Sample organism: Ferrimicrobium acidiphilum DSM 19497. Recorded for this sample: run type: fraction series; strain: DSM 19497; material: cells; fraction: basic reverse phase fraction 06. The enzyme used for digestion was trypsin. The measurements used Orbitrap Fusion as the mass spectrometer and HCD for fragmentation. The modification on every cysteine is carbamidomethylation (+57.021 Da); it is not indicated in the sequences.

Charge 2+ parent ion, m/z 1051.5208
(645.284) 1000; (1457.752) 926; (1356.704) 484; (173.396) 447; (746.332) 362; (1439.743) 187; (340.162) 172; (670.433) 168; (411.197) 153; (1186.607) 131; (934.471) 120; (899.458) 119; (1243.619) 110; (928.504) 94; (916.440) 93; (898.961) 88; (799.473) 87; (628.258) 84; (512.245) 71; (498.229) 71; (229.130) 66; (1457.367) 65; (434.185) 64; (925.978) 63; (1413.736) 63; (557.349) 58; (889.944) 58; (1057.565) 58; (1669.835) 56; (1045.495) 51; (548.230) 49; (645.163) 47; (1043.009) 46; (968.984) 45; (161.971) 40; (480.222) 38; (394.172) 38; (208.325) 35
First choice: KLAMLIEEEEGLTPNQASE, 0.99
Chemical formula: C89H148N22O34S
Precursor error: +1.0 ppm
Explained intensity: 84%
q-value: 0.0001
Protein: Anti-sigma factor RshA (rshA, A0A0D8FVJ3)
Location: 78-96
Measured neutral mass: 2101.027 Da
Residues the ladder does not order: K1-L5, S18-E19
Matched peaks: [(645.28, "y6"), (1457.75, "b13"), (1356.70, "b12"), (746.33, "y7"), (1439.74, "b13-H2O"), (340.16, "int PNQ"), (670.43, "b6"), (411.20, "int PNQA"), (1186.61, "b10"), (934.47, "b17++"), (899.46, "b16++ isotope"), (1243.62, "b11"), (928.50, "b8"), (916.44, "y9"), (898.96, "b16++"), (799.47, "b7"), (628.26, "y6-NH3"), (498.23, "int PNQAS"), (434.19, "y4"), (925.98, "b17-NH3++"), (557.35, "b5"), (889.94, "b16-H2O++"), (1057.57, "b9"), (1045.50, "y10"), (548.23, "y5"), (1043.01, "parent-NH3++"), (968.98, "b18-H2O++")]